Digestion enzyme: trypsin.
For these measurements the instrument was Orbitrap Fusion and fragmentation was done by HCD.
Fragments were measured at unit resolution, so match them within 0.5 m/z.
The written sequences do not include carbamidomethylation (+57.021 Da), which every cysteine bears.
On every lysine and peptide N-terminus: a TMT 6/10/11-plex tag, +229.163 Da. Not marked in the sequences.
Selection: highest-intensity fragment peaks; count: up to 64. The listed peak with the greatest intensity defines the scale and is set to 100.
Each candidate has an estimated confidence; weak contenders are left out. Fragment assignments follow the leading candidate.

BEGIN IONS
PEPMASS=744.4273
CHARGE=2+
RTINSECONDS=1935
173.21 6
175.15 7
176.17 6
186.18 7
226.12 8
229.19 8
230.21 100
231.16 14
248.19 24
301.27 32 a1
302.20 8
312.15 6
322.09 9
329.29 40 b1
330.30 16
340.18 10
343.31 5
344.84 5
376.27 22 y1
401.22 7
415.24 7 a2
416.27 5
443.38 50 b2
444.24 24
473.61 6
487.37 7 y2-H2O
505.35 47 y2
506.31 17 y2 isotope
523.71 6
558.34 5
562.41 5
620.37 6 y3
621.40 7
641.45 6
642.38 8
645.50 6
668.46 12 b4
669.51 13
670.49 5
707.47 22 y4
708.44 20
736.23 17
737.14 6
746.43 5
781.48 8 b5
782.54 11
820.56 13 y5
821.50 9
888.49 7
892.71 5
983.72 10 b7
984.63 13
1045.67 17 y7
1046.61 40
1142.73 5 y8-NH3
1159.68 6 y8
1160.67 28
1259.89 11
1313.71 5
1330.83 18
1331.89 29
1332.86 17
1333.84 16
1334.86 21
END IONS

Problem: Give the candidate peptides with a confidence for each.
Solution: VNPQISDEK
Est. probability: 0.99

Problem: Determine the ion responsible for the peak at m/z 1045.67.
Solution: The peak at m/z 1045.67 belongs to y7, i.e. the last 7 residues (PQISDEK), charge 1+.

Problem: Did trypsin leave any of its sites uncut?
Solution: No.